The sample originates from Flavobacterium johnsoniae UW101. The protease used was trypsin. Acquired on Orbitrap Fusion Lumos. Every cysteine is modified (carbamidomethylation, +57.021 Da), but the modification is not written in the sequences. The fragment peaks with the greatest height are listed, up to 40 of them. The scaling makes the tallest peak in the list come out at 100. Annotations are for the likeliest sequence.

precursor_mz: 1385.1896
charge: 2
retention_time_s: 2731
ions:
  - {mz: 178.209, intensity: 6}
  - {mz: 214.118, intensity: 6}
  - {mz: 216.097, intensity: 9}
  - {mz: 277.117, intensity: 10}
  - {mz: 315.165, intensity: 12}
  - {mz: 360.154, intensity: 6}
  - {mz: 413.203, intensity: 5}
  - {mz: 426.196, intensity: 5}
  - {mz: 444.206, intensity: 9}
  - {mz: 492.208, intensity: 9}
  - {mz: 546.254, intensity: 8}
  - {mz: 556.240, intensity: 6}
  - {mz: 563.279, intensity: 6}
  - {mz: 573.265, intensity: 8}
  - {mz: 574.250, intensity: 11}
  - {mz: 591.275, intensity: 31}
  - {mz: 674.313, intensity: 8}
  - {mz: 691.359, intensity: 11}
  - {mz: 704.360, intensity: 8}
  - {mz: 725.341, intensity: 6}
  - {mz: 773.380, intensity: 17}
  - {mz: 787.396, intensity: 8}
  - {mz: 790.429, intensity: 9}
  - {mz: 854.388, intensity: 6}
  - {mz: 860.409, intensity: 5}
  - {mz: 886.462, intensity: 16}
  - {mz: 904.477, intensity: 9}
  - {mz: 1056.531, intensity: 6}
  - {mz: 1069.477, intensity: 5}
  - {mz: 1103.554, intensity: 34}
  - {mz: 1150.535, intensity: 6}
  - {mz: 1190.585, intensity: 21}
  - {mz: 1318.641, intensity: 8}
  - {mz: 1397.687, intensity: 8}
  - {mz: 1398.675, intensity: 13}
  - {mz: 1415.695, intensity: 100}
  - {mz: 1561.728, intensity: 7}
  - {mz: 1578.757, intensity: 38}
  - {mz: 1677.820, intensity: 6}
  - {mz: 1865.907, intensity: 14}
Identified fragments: 691.359 is y6 | 790.429 is y7 +V | 1103.554 is y10 +PSE | 1190.585 is y11 +S | 1318.641 is y13 +GA | 1415.695 is y14 +P | 1578.757 is y15 +Y | 1677.820 is y16 +V | 1865.907 is y18 +ST | 277.117 is b2 +FE | 492.208 is b4 +TN | 591.275 is b5 +V | 704.360 is b6 +I | 904.477 is b8 +TV | 1397.687 is y14-H2O | 1398.675 is y14-NH3 | 1561.728 is y15-NH3 | 360.154 is b3-H2O | 573.265 is b5-H2O | 574.250 is b5-NH3 | 787.396 is b7-H2O | 886.462 is b8-H2O | 563.279 is a5 | 214.118 is int. NV | 216.097 is int. TN | 315.165 is int. TNV | 413.203 is int. PSEV | 444.206 is int. ETNV
Peptide candidates: {"FETNVITVSTVYPGASPSEVENTVTK": "99%"}
Modified residues: none; Chemical formula: C122H193N29O44; Calculated mass: 2768.3756 Da; Explained intensity: 84%; Bonds covered: 13 of 25; Source protein: Acriflavin resistance protein (Fjoh_1268, A5FKH7); Location: 40-65; Species: Flavobacterium johnsoniae; Measured neutral mass: 2768.365 Da; Stretches of unproven order: F1-E2, T3-N4, T7-V8, S9-T10, G14-A15, P17-E19, E21-K26